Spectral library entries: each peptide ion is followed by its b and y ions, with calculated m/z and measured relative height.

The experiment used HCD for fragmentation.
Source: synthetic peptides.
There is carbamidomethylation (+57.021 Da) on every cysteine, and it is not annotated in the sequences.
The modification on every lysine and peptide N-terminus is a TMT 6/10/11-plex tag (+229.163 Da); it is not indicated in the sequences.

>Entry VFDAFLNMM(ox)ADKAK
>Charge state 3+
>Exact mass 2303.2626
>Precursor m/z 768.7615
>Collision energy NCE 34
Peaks
329.239(278) = b1
376.276(222) = y1
402.789(721) = y3(2+)
447.313(111) = y2
476.307(55) = b2
495.821(55) = y5(2+)
591.334(389) = b3
662.371(111) = b4
748.422(999) = y9(2+)
809.440(166) = b5
857.475(111) = y11(2+)
922.524(55) = b6
988.523(55) = y13(2+)
1036.567(55) = b7

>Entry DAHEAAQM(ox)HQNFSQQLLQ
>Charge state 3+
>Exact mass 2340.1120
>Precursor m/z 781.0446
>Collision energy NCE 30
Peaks
147.076(999) = y1
260.160(599) = y2
277.150(60) = b3(2+)
341.672(170) = b4(2+)
345.197(150) = b1
373.245(40) = y3
377.190(170) = b5(2+)
412.709(90) = b6(2+)
416.234(50) = b2
476.738(80) = b7(2+)
501.303(20) = y4
550.256(80) = b8(2+)
553.293(110) = b3
618.785(90) = b9(2+)
682.336(110) = b4
682.814(190) = b10(2+)
695.333(50) = y11(2+)
739.836(270) = b11(2+)
753.373(60) = b5
813.370(340) = b12(2+)
824.410(70) = b6
856.886(180) = b13(2+)
920.915(320) = b14(2+)
952.469(70) = b7
963.450(20) = y16(2+)
984.945(460) = b15(2+)
1041.487(180) = b16(2+)
1098.029(40) = b17(2+)
1099.504(30) = b8
1236.563(20) = b9
1364.621(10) = b10

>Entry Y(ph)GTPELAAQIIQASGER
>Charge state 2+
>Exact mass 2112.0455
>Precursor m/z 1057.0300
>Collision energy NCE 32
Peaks
175.119(450) = y1
304.162(50) = y2
361.183(150) = y3
448.215(250) = y4
473.200(480) = b1
519.252(310) = y5
530.221(220) = b2
631.269(999) = b3
647.311(400) = y6
728.322(20) = b4
741.899(30) = y14(2+)
760.395(380) = y7
857.364(430) = b5
873.479(220) = y8
970.448(320) = b6
1001.537(230) = y9
1041.486(390) = b7
1072.575(370) = y10
1112.523(200) = b8
1143.612(350) = y11
1240.581(240) = b9
1256.696(280) = y12
1353.665(160) = b10
1385.738(40) = y13
1466.749(160) = b11
1482.791(819) = y14
1583.839(80) = y15
1594.808(80) = b12
1640.860(190) = y16
1665.845(40) = b13
1938.941(50) = b16

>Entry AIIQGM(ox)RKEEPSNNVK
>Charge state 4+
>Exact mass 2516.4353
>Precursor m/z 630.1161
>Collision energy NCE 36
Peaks
301.207(166) = b1
376.276(999) = y1
414.291(222) = b2
444.261(111) = y6(2+)
475.344(370) = y2
501.302(92) = b9(3+)
527.375(222) = b3
544.317(333) = b10(3+)
553.658(111) = y10(3+)
589.387(259) = y3
643.692(74) = b13(3+)
655.434(74) = b4
681.707(130) = b14(3+)
703.430(166) = y4
712.456(74) = b5
714.730(37) = b15(3+)
751.450(55) = b9(2+)
751.933(111) = y9(2+)
790.462(92) = y5
887.515(370) = y6
1016.557(37) = y7
1071.591(55) = b15(2+)

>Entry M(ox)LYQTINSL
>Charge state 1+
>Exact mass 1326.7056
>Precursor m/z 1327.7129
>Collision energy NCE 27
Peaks
333.177(20) = y3
377.206(300) = b1
490.290(420) = b2
547.309(30) = y5
653.353(669) = b3
675.367(50) = y6
781.412(839) = b4
838.430(120) = y7
882.459(849) = b5
951.515(100) = y8
995.543(999) = b6
1109.586(569) = b7
1196.618(480) = b8

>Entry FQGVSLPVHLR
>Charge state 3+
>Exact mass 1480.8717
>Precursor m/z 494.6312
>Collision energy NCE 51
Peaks
175.119(470) = y1
213.135(80) = y3(2+)
288.203(180) = y2
377.239(669) = b1
425.262(250) = y3
505.297(729) = b2
524.330(160) = y4
562.319(999) = b3
621.383(300) = y5
661.387(200) = b4
734.467(10) = y6
748.419(70) = b5
821.499(20) = y7

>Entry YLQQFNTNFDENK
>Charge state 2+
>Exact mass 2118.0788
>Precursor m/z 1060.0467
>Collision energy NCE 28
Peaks
376.276(330) = y1
393.234(689) = b1
490.319(470) = y2
506.318(639) = b2
619.361(999) = y3
634.376(669) = b3
734.388(240) = y4
762.435(529) = b4
863.934(40) = y12(2+)
881.457(230) = y5
909.503(380) = b5
995.500(270) = y6
1023.546(250) = b6
1096.547(290) = y7
1124.594(160) = b7
1210.590(380) = y8
1238.637(140) = b8
1357.659(370) = y9
1385.705(90) = b9
1485.717(180) = y10
1500.732(340) = b10
1613.776(130) = y11
1629.775(60) = b11
1726.860(80) = y12
1743.818(40) = b12